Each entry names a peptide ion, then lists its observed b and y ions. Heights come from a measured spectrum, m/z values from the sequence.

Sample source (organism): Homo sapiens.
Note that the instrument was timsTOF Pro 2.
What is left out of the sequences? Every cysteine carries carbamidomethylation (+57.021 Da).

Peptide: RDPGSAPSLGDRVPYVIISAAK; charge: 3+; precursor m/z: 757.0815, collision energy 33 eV
(376.219 55) y4
(608.874 100) y11^2
(654.836 69) b13^2
(681.331 44) b7
(768.363 33) b8
(961.572 41) y9
(999.555 68) y20^2

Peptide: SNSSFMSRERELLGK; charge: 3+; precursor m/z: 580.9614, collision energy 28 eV
(289.114 7) b3
(523.215 80) b5
(544.315 88) y9^2
(559.345 91) y5
(683.369 90) y11^2
(726.885 100) y12^2
(770.401 84) y13^2
(797.886 64) b14^2
(827.422 20) y14^2
(1539.795 7) y13

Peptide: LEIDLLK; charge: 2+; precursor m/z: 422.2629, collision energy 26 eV
(373.281 94) y3
(471.245 100) b4
(488.308 88) y4
(601.392 96) y5
(730.435 81) y6

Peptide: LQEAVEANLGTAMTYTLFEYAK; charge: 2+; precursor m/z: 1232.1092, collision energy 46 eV
(371.193 100) b3
(442.230 34) b4
(541.298 59) b5
(657.324 58) y5
(670.341 32) b6
(855.421 55) b8
(871.456 92) y7
(968.505 38) b9
(1025.526 58) b10
(1034.519 28) y8
(1126.574 73) b11
(1197.611 34) b12
(1266.608 69) y10
(1328.651 33) b13
(1337.645 15) y11

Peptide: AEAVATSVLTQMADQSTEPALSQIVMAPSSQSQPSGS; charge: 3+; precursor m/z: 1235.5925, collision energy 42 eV
(347.156 88) y4
(442.230 51) b5
(475.215 57) y5
(562.247 97) y6
(630.309 88) b7
(842.462 71) b9
(943.509 51) b10
(961.422 74) y10
(1032.459 91) y11
(1071.568 100) b11
(1163.500 55) y12
(1262.568 45) y13
(1516.731 72) b15
(1590.743 54) y16
(1603.763 34) b16